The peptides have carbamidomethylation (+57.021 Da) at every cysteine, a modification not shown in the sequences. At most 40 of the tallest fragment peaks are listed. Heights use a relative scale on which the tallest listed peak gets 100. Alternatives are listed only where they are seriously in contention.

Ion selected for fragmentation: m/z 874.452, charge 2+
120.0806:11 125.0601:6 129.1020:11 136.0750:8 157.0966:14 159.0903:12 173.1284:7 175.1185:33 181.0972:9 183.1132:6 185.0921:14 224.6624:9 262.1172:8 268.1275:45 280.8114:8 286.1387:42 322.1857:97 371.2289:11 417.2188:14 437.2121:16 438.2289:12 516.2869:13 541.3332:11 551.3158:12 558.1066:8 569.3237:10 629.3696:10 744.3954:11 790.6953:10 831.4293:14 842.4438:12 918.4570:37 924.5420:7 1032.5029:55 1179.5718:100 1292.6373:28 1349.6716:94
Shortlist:
1. SPTIGLFNSSDIVQNR (0.99)
Mods: none | Molecular formula: C75H122N22O26 | Intensity explained: 68% | Backbone bonds with an ion: 12 of 15 | From protein: Probable serine/threonine-protein kinase roco5 (roco5, Q1ZXD6) | Species: Dictyostelium discoideum | Observed mass: 1746.889 Da
Explained peaks: 1179.5718 (y10); 1349.6716 (y12); 1032.5029 (y9); 268.1275 (b3-H2O); 286.1387 (b3); 918.4570 (y8); 175.1185 (y1); 157.0966 (a2); 185.0921 (b2); 831.4293 (y7); 417.2188 (y3); 516.2869 (y4); 438.2289 (b5-H2O); 551.3158 (b6-H2O); 541.3332 (a6); 120.0806 (imm F); 744.3954 (y6); 629.3696 (y5); 569.3237 (b6); 262.1172 (internal FN)

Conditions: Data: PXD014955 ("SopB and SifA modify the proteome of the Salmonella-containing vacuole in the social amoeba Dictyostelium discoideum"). Species listed for the study: Dictyostelium discoideum and Salmonella enterica subsp. enterica serovar Typhimurium str. 14028S. The sample: fraction: gel slice 1. Peptides were generated by digestion with trypsin. Which instrument and fragmentation? Q Exactive and HCD.